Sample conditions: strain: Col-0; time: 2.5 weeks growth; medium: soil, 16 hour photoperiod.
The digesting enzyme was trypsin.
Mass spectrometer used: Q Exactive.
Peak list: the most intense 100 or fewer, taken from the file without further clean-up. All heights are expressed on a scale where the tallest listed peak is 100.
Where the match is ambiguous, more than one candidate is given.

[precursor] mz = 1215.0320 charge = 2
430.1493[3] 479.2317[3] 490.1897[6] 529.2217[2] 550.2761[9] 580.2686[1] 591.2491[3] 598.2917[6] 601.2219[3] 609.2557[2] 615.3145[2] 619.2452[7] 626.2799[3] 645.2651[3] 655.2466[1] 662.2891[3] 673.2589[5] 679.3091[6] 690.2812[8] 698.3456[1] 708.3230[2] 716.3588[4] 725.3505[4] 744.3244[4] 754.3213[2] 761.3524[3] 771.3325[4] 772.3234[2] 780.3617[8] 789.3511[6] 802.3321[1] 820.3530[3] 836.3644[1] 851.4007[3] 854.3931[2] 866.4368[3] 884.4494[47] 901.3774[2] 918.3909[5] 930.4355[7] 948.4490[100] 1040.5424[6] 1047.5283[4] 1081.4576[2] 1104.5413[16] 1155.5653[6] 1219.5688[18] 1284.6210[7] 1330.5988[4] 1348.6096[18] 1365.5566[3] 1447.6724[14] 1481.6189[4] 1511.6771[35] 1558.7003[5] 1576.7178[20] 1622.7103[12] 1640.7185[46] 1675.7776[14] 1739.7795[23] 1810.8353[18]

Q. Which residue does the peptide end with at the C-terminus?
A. K, lysine.

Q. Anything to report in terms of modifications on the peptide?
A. Yes. Modification list: oxidation on M1 and oxidation on M20.

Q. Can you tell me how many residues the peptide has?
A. 22 amino acid residues.

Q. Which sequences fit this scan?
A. {"M[+15.9949]LNDEAVEYEDGVPATEAQM[+15.9949]GK": "99%"}

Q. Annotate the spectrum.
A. [(479.2317, "y4"), (550.2761, "y5"), (591.2491, "a5"), (615.3145, "y6-CH4SO"), (619.2452, "b5"), (626.2799, "b6-CH4SO"), (662.2891, "y6-NH3"), (673.2589, "b6-NH3"), (679.3091, "y6"), (690.2812, "b6"), (716.3588, "y7-CH4SO"), (725.3505, "b7-CH4SO"), (761.3524, "a7"), (771.3325, "b7-H2O"), (772.3234, "b7-NH3"), (780.3617, "y7"), (789.3511, "b7"), (851.4007, "y8"), (854.3931, "b8-CH4SO"), (884.4494, "y9-CH4SO"), (901.3774, "b8-NH3"), (918.3909, "b8"), (930.4355, "y9-H2O"), (948.4490, "y9"), (1040.5424, "y11-CH4SO"), (1047.5283, "y10"), (1081.4576, "b9"), (1104.5413, "y11"), (1155.5653, "y12-CH4SO"), (1219.5688, "y12"), (1284.6210, "y13-CH4SO"), (1330.5988, "y13-H2O"), (1348.6096, "y13"), (1447.6724, "y14-CH4SO"), (1481.6189, "b13"), (1511.6771, "y14"), (1576.7178, "y15-CH4SO"), (1622.7103, "y15-H2O"), (1640.7185, "y15"), (1739.7795, "y16"), (1810.8353, "y17")]

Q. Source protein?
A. Cytochrome c1 1, heme protein, mitochondrial (CYC1-1, Q9LK29), residues 229 to 250 (shared; other genes: 1).

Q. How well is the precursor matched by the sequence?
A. The calculated m/z is 1215.0278, so the error is +3.5 ppm.